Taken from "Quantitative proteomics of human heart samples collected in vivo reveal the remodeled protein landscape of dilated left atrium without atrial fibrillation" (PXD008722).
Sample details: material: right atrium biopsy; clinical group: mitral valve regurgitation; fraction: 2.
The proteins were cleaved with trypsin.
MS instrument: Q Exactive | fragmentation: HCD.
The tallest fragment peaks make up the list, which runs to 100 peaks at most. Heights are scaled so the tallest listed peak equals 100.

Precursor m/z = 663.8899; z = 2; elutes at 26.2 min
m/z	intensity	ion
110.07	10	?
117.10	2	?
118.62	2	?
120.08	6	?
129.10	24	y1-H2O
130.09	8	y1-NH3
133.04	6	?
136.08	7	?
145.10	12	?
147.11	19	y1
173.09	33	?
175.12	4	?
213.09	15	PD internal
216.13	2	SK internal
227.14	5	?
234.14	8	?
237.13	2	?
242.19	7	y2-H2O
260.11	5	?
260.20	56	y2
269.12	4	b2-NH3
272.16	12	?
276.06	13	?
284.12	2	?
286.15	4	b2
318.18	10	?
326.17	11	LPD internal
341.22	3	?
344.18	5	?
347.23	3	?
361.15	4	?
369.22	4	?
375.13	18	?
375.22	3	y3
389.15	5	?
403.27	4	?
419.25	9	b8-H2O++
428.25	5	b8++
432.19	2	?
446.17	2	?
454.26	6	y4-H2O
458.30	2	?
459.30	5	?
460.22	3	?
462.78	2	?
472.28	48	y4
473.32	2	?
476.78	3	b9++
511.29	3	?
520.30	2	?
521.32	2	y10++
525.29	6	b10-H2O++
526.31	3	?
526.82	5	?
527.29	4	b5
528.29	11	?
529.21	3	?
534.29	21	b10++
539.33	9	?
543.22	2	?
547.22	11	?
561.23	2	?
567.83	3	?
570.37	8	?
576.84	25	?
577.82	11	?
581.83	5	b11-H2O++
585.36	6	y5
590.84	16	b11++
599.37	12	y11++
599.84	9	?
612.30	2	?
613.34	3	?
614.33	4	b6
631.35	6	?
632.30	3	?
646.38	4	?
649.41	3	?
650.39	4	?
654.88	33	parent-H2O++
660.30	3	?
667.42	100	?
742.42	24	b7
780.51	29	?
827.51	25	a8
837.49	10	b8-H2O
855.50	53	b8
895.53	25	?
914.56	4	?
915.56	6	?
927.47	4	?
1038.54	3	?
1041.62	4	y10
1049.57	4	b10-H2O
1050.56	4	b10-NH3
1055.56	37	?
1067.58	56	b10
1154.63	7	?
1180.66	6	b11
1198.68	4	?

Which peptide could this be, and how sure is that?
ERAGLSKLPDLK
Confidence in the match: 99%
Further peaks fit a co-eluting peptide: TAVC(cam)DIPPRGLK (2+, m/z 663.86): b2 173.09, b3 272.16, b4 432.19, y4 473.32, b5 547.22, y5 570.37, b6 660.30, y6 667.42, y7 780.51, y8 895.53, y9 1055.56, y10 1154.63